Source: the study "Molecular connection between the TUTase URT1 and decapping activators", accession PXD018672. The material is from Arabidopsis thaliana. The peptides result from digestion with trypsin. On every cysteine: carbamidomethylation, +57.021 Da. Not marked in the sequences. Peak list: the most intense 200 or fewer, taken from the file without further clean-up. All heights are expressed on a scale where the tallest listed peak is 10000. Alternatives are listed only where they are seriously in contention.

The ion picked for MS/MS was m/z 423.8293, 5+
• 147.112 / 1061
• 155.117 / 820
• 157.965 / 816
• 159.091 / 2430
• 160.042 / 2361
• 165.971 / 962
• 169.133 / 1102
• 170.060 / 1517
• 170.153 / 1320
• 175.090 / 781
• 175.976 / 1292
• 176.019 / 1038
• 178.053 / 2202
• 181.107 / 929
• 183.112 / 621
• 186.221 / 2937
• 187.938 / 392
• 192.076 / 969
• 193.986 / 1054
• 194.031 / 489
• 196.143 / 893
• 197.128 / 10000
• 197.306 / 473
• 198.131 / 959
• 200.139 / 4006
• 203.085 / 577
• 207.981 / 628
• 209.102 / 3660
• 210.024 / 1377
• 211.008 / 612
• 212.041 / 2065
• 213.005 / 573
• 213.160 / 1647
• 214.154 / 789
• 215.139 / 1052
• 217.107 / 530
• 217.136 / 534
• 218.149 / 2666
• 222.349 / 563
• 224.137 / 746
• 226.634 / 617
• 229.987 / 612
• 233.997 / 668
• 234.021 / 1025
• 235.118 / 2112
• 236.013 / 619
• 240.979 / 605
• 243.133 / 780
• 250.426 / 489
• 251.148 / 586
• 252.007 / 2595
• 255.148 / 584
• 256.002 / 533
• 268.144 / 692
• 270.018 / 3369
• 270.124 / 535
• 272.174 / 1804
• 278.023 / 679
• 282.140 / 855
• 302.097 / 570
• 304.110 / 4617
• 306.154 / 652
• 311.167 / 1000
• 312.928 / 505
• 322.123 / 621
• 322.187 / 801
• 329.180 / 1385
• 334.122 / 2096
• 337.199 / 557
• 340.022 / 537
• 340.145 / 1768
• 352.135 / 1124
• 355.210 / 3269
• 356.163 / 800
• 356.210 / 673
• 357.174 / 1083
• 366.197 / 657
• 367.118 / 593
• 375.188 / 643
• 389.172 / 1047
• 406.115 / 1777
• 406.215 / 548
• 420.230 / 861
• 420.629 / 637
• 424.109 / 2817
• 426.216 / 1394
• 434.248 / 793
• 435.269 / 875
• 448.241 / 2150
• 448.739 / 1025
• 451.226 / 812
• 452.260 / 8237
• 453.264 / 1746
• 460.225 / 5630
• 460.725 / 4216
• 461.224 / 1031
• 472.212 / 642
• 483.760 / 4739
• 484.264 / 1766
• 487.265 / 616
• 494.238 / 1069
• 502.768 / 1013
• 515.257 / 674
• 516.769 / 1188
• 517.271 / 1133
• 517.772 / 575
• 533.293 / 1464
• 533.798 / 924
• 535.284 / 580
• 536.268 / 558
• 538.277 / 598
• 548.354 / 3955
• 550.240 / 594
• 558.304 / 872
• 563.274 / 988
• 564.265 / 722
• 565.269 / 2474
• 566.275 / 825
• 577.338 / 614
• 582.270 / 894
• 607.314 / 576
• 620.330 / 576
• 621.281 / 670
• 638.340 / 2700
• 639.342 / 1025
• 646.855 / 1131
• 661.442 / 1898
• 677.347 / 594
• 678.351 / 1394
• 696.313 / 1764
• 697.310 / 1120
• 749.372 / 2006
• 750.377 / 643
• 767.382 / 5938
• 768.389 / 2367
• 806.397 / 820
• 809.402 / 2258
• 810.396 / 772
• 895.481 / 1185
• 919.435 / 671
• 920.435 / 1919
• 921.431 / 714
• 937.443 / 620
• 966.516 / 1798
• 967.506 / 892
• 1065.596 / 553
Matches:
- QLMAHLENLVAKEWPHAK: 99%
Modifications: none
Calculated monoisotopic mass: 2114.1095 Da
Mass error: +0.3 ppm
Matched intensity: 45%
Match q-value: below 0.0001
Measured neutral mass: 2114.110 Da
Order not fixed by the main ion series: Q1-E7
Fragment annotation: 147.112 = y1; 218.149 = y2; 355.210 = y3; 452.260 = y4; 226.634 = y4++; 638.340 = y5; 767.382 = y6; 895.481 = y7; 448.241 = y7++; 966.516 = y8; 483.760 = y8++; 533.293 = y9++; 646.855 = y11++; 937.443 = b8; 200.139 = y2-H2O; 337.199 = y3-H2O; 434.248 = y4-H2O; 749.372 = y6-H2O; 375.188 = y6-H2O++; 224.137 = b2-H2O; 356.163 = b3-NH3; 426.216 = b4-H2O; 563.274 = b5-H2O; 564.265 = b5-NH3; 282.140 = b5-H2O++; 677.347 = b6-NH3; 919.435 = b8-H2O; 920.435 = b8-NH3; 460.225 = b8-H2O++; 516.769 = b9-H2O++; 214.154 = a2; 420.230 = p-H2O^5; 306.154 = internal PHA; 322.187 = internal AHL; 329.180 = internal AKE; 340.145 = internal MAH; 357.174 = internal LEN; 451.226 = internal AHLE; 494.238 = internal HLEN; 515.257 = internal AKEW; 550.240 = internal EWPH; 159.091 = immonium W; 356.210 = y3 13C; 448.739 = y7++ 13C; 453.264 = y4 13C; 460.725 = b8-H2O++ 13C; 461.224 = b8-H2O++ 13C2; 484.264 = y8++ 13C; 517.271 = b9-H2O++ 13C; 517.772 = b9-H2O++ 13C2; 533.798 = y9++ 13C; 639.342 = y5 13C; 750.377 = y6-H2O 13C; 768.389 = y6 13C; 921.431 = b8-NH3 13C